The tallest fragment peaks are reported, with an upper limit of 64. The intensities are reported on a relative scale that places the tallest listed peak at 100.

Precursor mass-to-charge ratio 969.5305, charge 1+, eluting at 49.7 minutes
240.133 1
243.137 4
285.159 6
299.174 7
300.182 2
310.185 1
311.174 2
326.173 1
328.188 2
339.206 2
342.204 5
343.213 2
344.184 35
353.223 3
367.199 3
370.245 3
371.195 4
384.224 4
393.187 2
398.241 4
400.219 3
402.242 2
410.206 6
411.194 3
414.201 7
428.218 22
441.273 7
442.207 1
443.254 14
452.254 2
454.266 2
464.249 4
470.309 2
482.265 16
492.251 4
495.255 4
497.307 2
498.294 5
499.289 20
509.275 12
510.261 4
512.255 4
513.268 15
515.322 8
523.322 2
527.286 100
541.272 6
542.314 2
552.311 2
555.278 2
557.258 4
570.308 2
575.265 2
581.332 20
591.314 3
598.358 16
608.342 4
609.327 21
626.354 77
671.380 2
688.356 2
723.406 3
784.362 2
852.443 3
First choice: GQIEVVPEV
Match confidence: 99%
Modified residues: none
Chemical formula: C43H72N10O15
Theoretical neutral mass: 968.5179 Da
Mass error: +5.5 ppm
Bonds covered: 6 of 8
Measured neutral mass: 968.523 Da
Annotation:
m/z 344.18: y3
m/z 443.25: y4
m/z 542.31: y5
m/z 299.17: b3
m/z 428.22: b4
m/z 527.29: b5
m/z 626.35: b6
m/z 723.41: b7
m/z 852.44: b8
m/z 326.17: y3-H2O
m/z 410.21: b4-H2O
m/z 411.19: b4-NH3
m/z 509.28: b5-H2O
m/z 510.26: b5-NH3
m/z 608.34: b6-H2O
m/z 609.33: b6-NH3
m/z 400.22: a4
m/z 499.29: a5
m/z 598.36: a6
m/z 243.14: internal IE
m/z 328.19: internal EVV
m/z 342.20: internal IEV
m/z 371.20: internal QIE
m/z 441.27: internal IEVV
m/z 300.18: b3 isotope

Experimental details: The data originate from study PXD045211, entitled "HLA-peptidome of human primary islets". The sample was prepared from Homo sapiens. The sample: material: pancreatic islets; clinical group: non-diabetic donor; treatment: none (untreated); extract: HLA class I-bound peptides (W6/32 immunoprecipitation). Keep in mind that nobody digested this sample with a protease before measuring it. Instrument used: timsTOF SCP.